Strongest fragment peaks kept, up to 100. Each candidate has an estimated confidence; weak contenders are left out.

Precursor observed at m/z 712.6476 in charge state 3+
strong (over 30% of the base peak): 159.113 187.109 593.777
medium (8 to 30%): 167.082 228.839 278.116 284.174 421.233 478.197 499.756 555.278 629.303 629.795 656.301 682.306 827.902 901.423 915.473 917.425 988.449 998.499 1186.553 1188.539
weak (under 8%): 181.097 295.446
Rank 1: SVES(ph)PEAVAPTSSTYEHHK 0.90
Molecular formula: C88H135N24O36P | Calculated monoisotopic mass: 2134.9208 Da | Precursor error: +0.1 ppm | Explained intensity: 63% | Backbone bonds with an ion: 7 of 18 | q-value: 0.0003 | Protein match: WD repeat-containing protein 20 homolog (wdr-20, D9N129) | Order not shown by the fragments: S1-V2, E3-V8, P10-T11, S13-E16, H18-K19
Peaks accounted for: 159.113 a2, 187.109 b2, 284.174 y2, 421.233 y3, 593.777 y10 2+, 629.303 y11 2+, 682.306 b7-H3PO4, 901.423 y7, 988.449 y8, 1186.553 y10

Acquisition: Biological source: Caenorhabditis elegans. Recorded for this sample: material: whole animals, neuronal proteins labelled by TurboID; genotype: pan-neuronal pkc-1(A160E) gain of function; pan-neuronal TurboID; time: young adult; extract: streptavidin-enriched proteins, phosphopeptides. Proteolytic enzyme: trypsin. Fragmentation by HCD; spectra measured on Q Exactive HF.